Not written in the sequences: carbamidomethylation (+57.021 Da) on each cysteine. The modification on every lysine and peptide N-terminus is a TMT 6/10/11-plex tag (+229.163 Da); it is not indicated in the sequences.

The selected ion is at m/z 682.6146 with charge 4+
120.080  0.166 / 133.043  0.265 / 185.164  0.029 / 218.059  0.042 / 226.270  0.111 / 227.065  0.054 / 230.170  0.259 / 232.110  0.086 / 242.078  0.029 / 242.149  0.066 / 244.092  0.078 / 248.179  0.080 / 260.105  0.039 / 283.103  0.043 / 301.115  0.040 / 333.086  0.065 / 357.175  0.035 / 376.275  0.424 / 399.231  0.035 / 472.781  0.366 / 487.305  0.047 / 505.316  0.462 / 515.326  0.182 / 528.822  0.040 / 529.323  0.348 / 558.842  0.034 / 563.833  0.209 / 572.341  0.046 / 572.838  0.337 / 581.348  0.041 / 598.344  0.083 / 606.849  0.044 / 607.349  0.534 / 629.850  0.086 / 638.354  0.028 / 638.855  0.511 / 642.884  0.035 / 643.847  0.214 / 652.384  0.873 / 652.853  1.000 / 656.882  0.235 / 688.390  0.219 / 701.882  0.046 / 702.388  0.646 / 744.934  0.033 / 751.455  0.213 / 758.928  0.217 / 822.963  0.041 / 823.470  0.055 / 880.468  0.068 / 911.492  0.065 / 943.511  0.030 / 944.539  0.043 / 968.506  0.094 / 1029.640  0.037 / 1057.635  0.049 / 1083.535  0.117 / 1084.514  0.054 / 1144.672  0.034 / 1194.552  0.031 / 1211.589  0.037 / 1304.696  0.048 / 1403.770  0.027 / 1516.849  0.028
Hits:
1. KEGGGGISCVLQDGCVFEK, probability 99%
Modified residues: only the fixed ones
Calculated monoisotopic mass: 2726.4340 Da
Precursor mass error: -1.7 ppm
Matched intensity: 73%
Bonds covered: 13 of 18
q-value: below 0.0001
Source protein: Oxygen-dependent coproporphyrinogen-III oxidase, mitochondrial (CPOX, P36551)
Taxon: Homo sapiens
Neutral mass: 2726.429 Da
Assigned peaks:
120.080  0.166 [imm. F] / 133.043  0.265 [imm. C(cam)] / 185.164  0.029 [unassigned] / 218.059  0.042 [int(GC)] / 226.270  0.111 [unassigned] / 227.065  0.054 [unassigned] / 230.170  0.259 [whole tag] / 232.110  0.086 [int(CV-CO)] / 242.078  0.029 [unassigned] / 242.149  0.066 [int(LQ)] / 244.092  0.078 [int(QD)] / 248.179  0.080 [unassigned] / 260.105  0.039 [int(CV)] / 283.103  0.043 [unassigned] / 301.115  0.040 [int(QDG)] / 333.086  0.065 [int(DGC)] / 357.175  0.035 [int(LQD)] / 376.275  0.424 [y1] / 399.231  0.035 [unassigned] / 472.781  0.366 [b6++] / 487.305  0.047 [y2-H2O] / 505.316  0.462 [y2] / 515.326  0.182 [unassigned] / 528.822  0.040 [unassigned] / 529.323  0.348 [b7++] / 558.842  0.034 [unassigned] / 563.833  0.209 [b8-H2O++] / 572.341  0.046 [unassigned] / 572.838  0.337 [b8++] / 581.348  0.041 [unassigned] / 598.344  0.083 [unassigned] / 606.849  0.044 [unassigned] / 607.349  0.534 [unassigned] / 629.850  0.086 [unassigned] / 638.354  0.028 [unassigned] / 638.855  0.511 [unassigned] / 642.884  0.035 [unassigned] / 643.847  0.214 [b9-H2O++] / 652.384  0.873 [y3] / 652.853  1.000 [b9++] / 656.882  0.235 [unassigned] / 688.390  0.219 [unassigned] / 701.882  0.046 [unassigned] / 702.388  0.646 [b10++] / 744.934  0.033 [unassigned] / 751.455  0.213 [y4] / 758.928  0.217 [b11++] / 822.963  0.041 [b12++] / 823.470  0.055 [b12++ iso1] / 880.468  0.068 [b13++] / 911.492  0.065 [y5] / 943.511  0.030 [unassigned] / 944.539  0.043 [unassigned] / 968.506  0.094 [y6] / 1029.640  0.037 [a7] / 1057.635  0.049 [b7] / 1083.535  0.117 [y7] / 1084.514  0.054 [unassigned] / 1144.672  0.034 [b8] / 1194.552  0.031 [y8-NH3] / 1211.589  0.037 [y8] / 1304.696  0.048 [b9] / 1403.770  0.027 [b10] / 1516.849  0.028 [b11]

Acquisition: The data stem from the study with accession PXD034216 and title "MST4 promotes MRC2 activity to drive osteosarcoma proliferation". This one is from Homo sapiens. Conditions of this sample: strain: SaOS-2; material: osteosarcoma cells; tmt mix: MST4 overexpression and empty vector control, three replicates each. Enzyme: trypsin. Fragmentation: HCD; instrument: Orbitrap Fusion.